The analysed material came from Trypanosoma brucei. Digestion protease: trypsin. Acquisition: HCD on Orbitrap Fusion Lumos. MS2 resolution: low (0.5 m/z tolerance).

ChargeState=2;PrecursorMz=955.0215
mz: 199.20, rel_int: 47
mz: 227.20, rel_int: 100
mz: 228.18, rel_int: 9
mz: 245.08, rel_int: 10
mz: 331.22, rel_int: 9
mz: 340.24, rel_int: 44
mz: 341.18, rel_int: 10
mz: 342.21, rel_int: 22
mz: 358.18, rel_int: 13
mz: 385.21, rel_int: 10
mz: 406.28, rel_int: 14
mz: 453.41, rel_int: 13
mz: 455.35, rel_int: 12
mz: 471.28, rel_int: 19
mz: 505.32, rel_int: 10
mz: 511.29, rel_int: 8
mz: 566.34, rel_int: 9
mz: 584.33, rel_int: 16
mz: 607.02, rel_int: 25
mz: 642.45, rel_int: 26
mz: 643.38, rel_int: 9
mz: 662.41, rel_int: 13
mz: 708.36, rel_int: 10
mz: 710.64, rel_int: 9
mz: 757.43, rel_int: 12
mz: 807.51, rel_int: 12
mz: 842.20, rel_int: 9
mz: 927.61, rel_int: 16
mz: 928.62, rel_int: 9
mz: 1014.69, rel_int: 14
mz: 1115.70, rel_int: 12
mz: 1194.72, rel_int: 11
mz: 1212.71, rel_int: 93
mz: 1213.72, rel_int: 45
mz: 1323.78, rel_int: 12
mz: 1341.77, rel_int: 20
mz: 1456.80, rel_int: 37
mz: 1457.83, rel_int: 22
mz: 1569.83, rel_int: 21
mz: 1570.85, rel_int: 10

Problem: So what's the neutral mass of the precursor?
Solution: 1908.028 Da; that is (m/z − 1.00728) times 2.

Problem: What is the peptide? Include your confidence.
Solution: ILLLDEPTSGLDHVTSAK
Certainty: confident, 99%
Lower-ranked matches: none

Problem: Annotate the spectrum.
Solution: a2 199.20; b2 227.20; b3 340.24; y4 406.28; b4 453.41; y9-H2O^2 455.35; y5 505.32; y12^2 607.02; y6 642.45; y6+i 643.38; y13-H2O^2 662.41; y7 757.43; y16^2 842.20; y9 927.61; y9+i 928.62; y10 1014.69; y11 1115.70; y12-H2O 1194.72; y12 1212.71; y12+i 1213.72; y13-H2O 1323.78; y13 1341.77; y14 1456.80; y14+i 1457.83; y15 1569.83; y15+i 1570.85

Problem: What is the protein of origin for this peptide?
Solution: ABC transporter, putative (Tb10.6k15.2900, Q38AJ4), residues 238 to 255.

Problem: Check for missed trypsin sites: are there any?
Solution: There are none.